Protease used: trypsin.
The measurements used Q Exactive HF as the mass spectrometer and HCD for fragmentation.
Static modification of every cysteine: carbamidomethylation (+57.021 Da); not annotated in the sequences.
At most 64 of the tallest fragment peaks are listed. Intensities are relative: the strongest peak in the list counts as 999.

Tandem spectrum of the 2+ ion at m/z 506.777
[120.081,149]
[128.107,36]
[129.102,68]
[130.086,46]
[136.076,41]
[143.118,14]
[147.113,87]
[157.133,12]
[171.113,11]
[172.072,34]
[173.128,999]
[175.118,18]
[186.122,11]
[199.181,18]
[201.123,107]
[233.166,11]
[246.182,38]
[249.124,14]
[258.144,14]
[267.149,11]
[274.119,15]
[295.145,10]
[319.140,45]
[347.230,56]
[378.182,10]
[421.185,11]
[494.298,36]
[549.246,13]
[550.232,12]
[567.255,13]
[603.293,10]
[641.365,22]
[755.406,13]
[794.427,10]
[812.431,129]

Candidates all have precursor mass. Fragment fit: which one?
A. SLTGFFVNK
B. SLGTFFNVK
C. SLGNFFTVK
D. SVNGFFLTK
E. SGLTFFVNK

The answer is C, SLGNFFTVK.

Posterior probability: 0.99
Peak assignments:
147.113,y1 +K
246.182,y2 +V
347.230,y3 +T
494.298,y4 +F
641.365,y5 +F
755.406,y6 +N
812.431,y7 +G
201.123,b2 +SL
258.144,b3 +G
129.102,y1-H2O
130.086,y1-NH3
794.427,y7-H2O
173.128,a2
143.118,internal LG-CO
171.113,internal LG
172.072,internal GN
249.124,internal FT
267.149,internal FF-CO
295.145,internal FF
319.140,internal GNF
120.081,immonium F